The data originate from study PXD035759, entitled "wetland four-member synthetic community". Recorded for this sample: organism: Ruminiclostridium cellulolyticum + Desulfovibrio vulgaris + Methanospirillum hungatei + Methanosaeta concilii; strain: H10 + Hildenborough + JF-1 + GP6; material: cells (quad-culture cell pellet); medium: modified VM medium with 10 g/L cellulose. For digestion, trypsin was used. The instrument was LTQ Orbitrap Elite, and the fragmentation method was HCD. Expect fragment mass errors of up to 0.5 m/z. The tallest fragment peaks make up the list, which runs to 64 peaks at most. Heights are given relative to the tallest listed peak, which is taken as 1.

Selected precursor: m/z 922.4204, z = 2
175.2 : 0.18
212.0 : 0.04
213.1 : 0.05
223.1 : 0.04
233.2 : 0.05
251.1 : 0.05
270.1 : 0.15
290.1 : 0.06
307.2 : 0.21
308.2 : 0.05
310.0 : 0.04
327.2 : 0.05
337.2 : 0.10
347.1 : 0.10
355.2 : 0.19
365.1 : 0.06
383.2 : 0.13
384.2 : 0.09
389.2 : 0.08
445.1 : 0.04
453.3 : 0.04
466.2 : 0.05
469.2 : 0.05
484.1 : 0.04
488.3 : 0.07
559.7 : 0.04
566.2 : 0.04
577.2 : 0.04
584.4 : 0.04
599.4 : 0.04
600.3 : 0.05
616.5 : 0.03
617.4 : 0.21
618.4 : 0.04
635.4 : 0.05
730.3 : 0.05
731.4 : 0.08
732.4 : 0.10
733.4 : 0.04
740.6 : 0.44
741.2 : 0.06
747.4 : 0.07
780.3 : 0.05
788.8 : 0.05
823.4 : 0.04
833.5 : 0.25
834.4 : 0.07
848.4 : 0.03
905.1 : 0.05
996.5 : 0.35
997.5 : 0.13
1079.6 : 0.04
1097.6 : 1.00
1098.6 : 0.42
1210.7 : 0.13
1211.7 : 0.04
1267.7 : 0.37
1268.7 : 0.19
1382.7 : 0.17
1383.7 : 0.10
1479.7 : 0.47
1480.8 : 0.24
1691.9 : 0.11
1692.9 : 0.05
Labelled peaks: y(1) +R at 175.2 | y(2) +D at 290.1 | y(3) +V at 389.2 | y(4) +V at 488.3 | y(5) +E at 617.4 | y(6) +D at 732.4 | y(7) +T at 833.5 | y(8) +Y at 996.5 | y(9) +T at 1097.6 | y(10) +I at 1210.7 | y(11) +G at 1267.7 | y(12) +D at 1382.7 | y(13) +P at 1479.7 | y(13)++ at 740.6 | b(2) +YS at 251.1 | b(3) +N at 365.1 | b(5) +PD at 577.2 | b(7) +GI at 747.4 | b(8) +T at 848.4 | y(5)-H2O at 599.4 | y(5)-NH3 at 600.3 | y(9)-H2O at 1079.6 | y(13)-H2O++ at 731.4 | b(2)-H2O at 233.2 | b(3)-H2O at 347.1 | b(4)-NH3 at 445.1 | b(7)-NH3 at 730.3 | a(2) at 223.1 | a(3) at 337.2 | y(5) 13C at 618.4 | y(6) 13C at 733.4 | y(7) 13C at 834.4 | y(8) 13C at 997.5 | y(9) 13C at 1098.6 | y(10) 13C at 1211.7 | y(11) 13C at 1268.7 | y(12) 13C at 1383.7 | y(13) 13C at 1480.8
Peptide call: YSNPDGITYTDEVVDR (prob. 99%)
Elemental formula: C79H118N20O31 | Theoretical neutral mass: 1842.8272 Da | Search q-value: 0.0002 | Protein match: Putative transcriptional regulator, GntR family (Ccel_0722, B8I7U4) | Position in protein: 187-202 | Measured neutral mass: 1842.826 Da